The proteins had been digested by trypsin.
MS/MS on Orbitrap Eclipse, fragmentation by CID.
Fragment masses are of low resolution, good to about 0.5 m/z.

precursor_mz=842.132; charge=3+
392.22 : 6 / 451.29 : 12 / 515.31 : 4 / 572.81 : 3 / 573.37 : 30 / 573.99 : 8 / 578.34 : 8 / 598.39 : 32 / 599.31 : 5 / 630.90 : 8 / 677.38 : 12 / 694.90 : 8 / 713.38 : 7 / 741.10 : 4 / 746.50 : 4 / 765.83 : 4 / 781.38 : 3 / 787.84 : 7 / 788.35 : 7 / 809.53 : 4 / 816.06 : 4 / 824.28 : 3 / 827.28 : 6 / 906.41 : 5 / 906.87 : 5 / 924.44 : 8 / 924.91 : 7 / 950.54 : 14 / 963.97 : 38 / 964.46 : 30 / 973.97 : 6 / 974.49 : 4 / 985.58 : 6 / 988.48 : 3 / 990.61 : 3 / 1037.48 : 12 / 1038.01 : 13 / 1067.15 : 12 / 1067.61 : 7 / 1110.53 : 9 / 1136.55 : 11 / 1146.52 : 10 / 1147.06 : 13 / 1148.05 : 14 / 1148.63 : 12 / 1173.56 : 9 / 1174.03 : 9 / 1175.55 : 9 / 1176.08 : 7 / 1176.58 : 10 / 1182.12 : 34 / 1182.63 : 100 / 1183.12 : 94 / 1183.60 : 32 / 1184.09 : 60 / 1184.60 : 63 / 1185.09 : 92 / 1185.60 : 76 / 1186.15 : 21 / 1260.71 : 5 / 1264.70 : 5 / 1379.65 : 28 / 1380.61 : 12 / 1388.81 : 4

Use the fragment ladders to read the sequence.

The 3+ precursor at m/z 842.132 corresponds to a neutral mass of 2523.374 Da.

From a start of water plus a proton (19.018), the y ions read from the C-terminal end:
y1 451.29: +432.27 = K(+304.21)
y2 598.39: +147.10 = F
y3 713.38: +114.99 = D
y5 1260.71: +547.33 = a gap, perhaps D + K(+304.21)
y6 1388.81: +128.10 = Q
Subtracting the last y ion from MH+: 1135.57 = unidentified residues

b series, N-terminal residue first, counted from a proton (1.007):
b1 392.22: +391.21 = S with the terminal +304.21
b2 578.34: +186.12 = W
b3 677.38: +99.04 = V
b5 950.54: +273.16 = a gap, perhaps C(+57.02) + L/I, or S + W
b6 1136.55: +186.01 = W
b7 1264.70: +128.15 = Q
b8 1379.65: +114.95 = D

Between the cleavages of b 1379.65 and y 713.38, by the precursor mass: 432.36 = K(+304.21)

Sequence with mass gaps: (tmtpro)-SWV[273.16 Da]WQDK(tmtpro)DFK(tmtpro).

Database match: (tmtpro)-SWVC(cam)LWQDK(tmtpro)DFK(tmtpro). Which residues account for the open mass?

273.16 = C(cam)L (calculated 273.115)
Total: 2523.377 Da calculated, 2523.374 Da from the precursor.

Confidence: 99%
Fragment matches: 451.29 is y1, 598.39 is y2, 713.38 is y3, 573.37 is y4^2+, 1260.71 is y5, 630.90 is y5^2+, 1388.81 is y6, 694.90 is y6^2+, 787.84 is y7^2+, 924.44 is y9^2+, 973.97 is y10^2+, 1067.15 is y11^2+, 392.22 is b1, 578.34 is b2, 677.38 is b3, 950.54 is b5, 1136.55 is b6, 1264.70 is b7, 1379.65 is b8, 906.41 is b9^2+, 963.97 is b10^2+, 1038.01 is b11^2+, 599.31 is y2 13C, 1380.61 is b8 13C